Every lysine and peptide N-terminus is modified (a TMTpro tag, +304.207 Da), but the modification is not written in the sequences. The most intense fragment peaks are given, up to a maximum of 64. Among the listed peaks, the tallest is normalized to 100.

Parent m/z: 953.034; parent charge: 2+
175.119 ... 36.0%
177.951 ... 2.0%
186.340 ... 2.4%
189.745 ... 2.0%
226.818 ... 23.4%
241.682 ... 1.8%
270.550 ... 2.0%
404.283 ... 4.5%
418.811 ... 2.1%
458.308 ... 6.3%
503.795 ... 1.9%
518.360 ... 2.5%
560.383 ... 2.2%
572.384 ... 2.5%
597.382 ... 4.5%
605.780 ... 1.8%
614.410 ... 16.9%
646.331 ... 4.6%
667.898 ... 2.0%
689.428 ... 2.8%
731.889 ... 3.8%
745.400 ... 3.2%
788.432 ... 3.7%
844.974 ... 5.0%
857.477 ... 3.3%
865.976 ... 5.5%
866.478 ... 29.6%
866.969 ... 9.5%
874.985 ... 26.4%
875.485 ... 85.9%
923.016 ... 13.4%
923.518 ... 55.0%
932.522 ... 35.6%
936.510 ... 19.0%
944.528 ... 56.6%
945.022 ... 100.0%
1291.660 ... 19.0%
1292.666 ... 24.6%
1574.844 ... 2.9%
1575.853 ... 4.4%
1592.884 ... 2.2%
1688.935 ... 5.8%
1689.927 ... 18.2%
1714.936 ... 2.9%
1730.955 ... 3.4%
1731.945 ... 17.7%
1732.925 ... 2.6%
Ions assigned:
mz,ion
175.119,y1 +R
614.410,y5
404.283,b1 +V
560.383,b2 +R
689.428,b3 +E
932.522,b5 +NE
1291.660,b8 +PFD
646.331,b8(2+)
1574.844,b11 +VAL
1730.955,b12 +R
865.976,b12(2+)
597.382,y5-NH3
944.528,parent-NH3(2+)
945.022,parent-NH3(2+) iso1
1292.666,b8 iso1
1575.853,b11 iso1
Suggested sequence: VRENEPFDVALRR, 99%
Chemical formula: C77[13C]7H138N24[15N]2O24; Monoisotopic mass: 1904.0553 Da; Cleavages seen: 7 of 12; Residues whose order the peaks leave open: N4-E5, P6-D8, V9-L11

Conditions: Protease used: trypsin. Acquisition instrument: Orbitrap Fusion Lumos.